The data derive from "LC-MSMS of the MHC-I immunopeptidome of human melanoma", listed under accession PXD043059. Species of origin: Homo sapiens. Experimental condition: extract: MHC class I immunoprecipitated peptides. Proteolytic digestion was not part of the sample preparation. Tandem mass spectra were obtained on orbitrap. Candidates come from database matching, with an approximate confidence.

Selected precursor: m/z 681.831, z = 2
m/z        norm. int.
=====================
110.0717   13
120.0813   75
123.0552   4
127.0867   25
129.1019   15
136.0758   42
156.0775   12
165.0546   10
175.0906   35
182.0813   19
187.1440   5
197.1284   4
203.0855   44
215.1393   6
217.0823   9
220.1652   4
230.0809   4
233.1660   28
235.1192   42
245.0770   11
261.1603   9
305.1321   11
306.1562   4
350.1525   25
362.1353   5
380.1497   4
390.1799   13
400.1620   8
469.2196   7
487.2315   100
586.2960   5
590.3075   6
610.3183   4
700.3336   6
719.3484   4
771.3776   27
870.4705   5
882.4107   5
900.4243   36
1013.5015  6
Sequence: AMFLEANVPHAY, 0.99
Mods: none
Formula: C63H91N15O17S
Bond coverage: 9 of 11
Protein's organism: Homo sapiens
Precursor neutral mass: 1361.647 Da
Peak identities: {"110.0717": "Imm-H", "120.0813": "Imm-F", "136.0758": "Imm-Y", "175.0906": "a2", "182.0813": "y1", "197.1284": "int(VP)", "203.0855": "b2", "233.1660": "int(FL-CO)", "235.1192": "int(PH)", "261.1603": "int(FL)", "306.1562": "int(PHA)", "350.1525": "b3", "390.1799": "y3", "469.2196": "y4-H2O", "487.2315": "y4", "586.2960": "y5", "700.3336": "y6", "771.3776": "y7", "882.4107": "y8-H2O", "900.4243": "y8", "1013.5015": "y9"}